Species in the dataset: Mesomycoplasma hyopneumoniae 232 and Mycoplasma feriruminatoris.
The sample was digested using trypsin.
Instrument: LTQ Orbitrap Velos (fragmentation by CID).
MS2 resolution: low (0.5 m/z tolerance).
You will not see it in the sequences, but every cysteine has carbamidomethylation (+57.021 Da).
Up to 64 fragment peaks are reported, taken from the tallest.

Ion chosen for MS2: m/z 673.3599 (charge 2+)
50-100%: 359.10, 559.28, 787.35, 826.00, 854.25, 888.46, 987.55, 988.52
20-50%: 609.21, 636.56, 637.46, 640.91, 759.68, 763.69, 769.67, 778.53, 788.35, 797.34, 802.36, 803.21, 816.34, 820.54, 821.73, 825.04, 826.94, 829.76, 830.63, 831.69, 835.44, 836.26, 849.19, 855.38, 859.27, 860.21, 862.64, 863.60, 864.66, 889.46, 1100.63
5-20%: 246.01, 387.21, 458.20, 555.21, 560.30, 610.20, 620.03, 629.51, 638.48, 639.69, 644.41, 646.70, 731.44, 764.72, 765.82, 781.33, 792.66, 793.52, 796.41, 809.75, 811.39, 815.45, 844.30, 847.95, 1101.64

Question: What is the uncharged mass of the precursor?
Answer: 1344.705 Da = 2 × (m/z − 1.00728).

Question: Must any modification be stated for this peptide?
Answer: No modification to report.

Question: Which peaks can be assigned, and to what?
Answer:
m/z 246.01: b2
m/z 359.10: b3
m/z 387.21: y3
m/z 458.20: b4
m/z 559.28: y5 or b5
m/z 787.35: y7
m/z 788.35: y7 isotope
m/z 844.30: b8
m/z 888.46: y8
m/z 889.46: y8 isotope
m/z 987.55: y9
m/z 988.52: y9 isotope
m/z 1100.63: y10
m/z 1101.64: y10 isotope

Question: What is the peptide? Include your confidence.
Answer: NMIVTLDGDVIR
Conf.: 99%